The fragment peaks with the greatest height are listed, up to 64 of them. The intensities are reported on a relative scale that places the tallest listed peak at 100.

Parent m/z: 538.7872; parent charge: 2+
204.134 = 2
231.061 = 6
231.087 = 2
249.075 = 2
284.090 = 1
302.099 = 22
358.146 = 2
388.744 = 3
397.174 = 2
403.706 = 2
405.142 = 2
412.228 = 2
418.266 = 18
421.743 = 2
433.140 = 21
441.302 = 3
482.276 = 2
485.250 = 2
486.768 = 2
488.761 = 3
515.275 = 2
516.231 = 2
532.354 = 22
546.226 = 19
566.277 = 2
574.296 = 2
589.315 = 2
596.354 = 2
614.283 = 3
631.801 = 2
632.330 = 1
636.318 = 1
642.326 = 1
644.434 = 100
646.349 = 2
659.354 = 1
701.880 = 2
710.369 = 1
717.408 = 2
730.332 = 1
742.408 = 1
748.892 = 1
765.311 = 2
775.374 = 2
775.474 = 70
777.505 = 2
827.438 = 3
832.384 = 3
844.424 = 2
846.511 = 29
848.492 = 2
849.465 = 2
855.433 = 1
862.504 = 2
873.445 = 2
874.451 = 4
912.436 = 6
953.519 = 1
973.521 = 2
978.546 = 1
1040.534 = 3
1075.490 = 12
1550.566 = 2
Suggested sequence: DDAMLLK[hydroxyisobutyryl]GK
Chance of being right: 0.85
Alternative assignments: DDAMLLKGK[hydroxyisobutyryl] (0.05)
Same sequence; the site is what is uncertain.
Chemical formula: C46H81N11O16S
Precursor error: +1.4 ppm
Intensity explained: 69%
Bonds covered: 6 of 8
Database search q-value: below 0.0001
Protein: 60 kDa heat shock protein, mitochondrial (Hspd1, P63038)
Protein positions: 353-361
Neutral mass: 1075.560 Da
Stretches of unproven order: G8-K9
Ion assignments, taking the likeliest candidate: 644.434 y5; 775.474 y6; 846.511 y7; 302.099 b3; 433.140 b4; 546.226 b5; 418.266 y3; 231.061 b2; 204.134 y2; 873.445 b7; 405.142 a4; 855.433 b7-H2O; 284.090 b3-H2O

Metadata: The sample is from Mus musculus. Kidney tissue ground in liquid nitrogen and lysed in 8 M urea with deacetylase inhibitors (NAM, TSA). Proteins reduced with DTT, alkylated with iodoacetamide and digested with trypsin. Lactyl-lysine peptides enriched, analysed by LC-MS/MS on a timsTOF Pro. Conditions of this sample: material: kidney. Proteolysis: trypsin. The experiment used timsTOF Pro as its mass spectrometer. Peaks come from MaxQuant's processed lists, in which most multiply charged fragments are given as 1+.